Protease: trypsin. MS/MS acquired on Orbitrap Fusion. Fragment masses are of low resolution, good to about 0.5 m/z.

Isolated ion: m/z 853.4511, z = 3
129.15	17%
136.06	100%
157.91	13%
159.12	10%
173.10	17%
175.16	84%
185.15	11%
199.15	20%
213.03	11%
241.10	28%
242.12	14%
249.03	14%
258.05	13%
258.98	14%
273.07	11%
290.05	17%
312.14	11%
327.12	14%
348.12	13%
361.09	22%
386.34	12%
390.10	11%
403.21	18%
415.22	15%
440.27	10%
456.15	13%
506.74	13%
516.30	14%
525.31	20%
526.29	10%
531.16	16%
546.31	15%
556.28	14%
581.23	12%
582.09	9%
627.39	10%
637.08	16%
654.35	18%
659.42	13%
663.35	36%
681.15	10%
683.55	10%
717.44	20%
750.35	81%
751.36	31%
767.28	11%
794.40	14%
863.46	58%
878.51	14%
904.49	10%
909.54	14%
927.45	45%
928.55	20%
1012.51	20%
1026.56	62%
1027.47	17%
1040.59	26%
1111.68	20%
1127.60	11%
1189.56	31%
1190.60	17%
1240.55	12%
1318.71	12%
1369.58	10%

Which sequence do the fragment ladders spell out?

The neutral mass calculated from the precursor m/z 853.4511 and charge 3+ is 2557.331 Da.

y ladder, read from the C-terminal end, beginning with water plus a proton (19.018):
y1 175.16: +156.14 = R
y2 290.05: +114.89 = D
y3 403.21: +113.16 = L/I
y4 516.30: +113.09 = L/I
y5 663.35: +147.05 = F
y6 750.35: +87.00 = S
y7 863.46: +113.11 = L/I
y8 1026.56: +163.10 = Y
y9 1189.56: +163.00 = Y
y10 1318.71: +129.15 = E
From: last y ion; to: whole peptide (MH+); difference: 1239.63 = a gap that this step does not resolve

b series, N-terminal end first, starting from the mass of a proton (1.007):
b? 525.31: +524.30 = a gap that this step does not resolve
b? 654.35: +129.04 = E
b? 927.45: +273.10 = possibly C(+57.02) + L/I, or S + W (order not shown)
b? 1040.59: +113.14 = L/I
b? 1111.68: +71.09 = A
b? 1240.55: +128.87 = E
b? 1369.58: +129.03 = E

So far the sequence reads <524.30>E<273.10>LAEEYYLSFLLDR, with masses in place of the unread parts. Mass does not tell L from I, so L stands for either.

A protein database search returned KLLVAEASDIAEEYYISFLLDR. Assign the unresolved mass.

524.30 Da is KLLVA, whose residues add up to 524.369.
273.10 Da is ASD, whose residues add up to 273.096.
Whole peptide: calculated 2557.332 Da, measured 2557.331.

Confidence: 99%
Fragment annotation: y1 at 175.16, y2 at 290.05, y3 at 403.21, y4 at 516.30, y5 at 663.35, y6 at 750.35, y7 at 863.46, y8 at 1026.56, y9 at 1189.56, y10 at 1318.71, b5 at 525.31, b6 at 654.35, b9 at 927.45, b10 at 1040.59, b11 at 1111.68, b11²⁺ at 556.28, b12 at 1240.55, b13 at 1369.58, y2-NH3 at 273.07, b8-H2O at 794.40, immonium Y at 136.06, y6 iso1 at 751.36, b9 iso1 at 928.55, y8 iso1 at 1027.47, y9 iso1 at 1190.60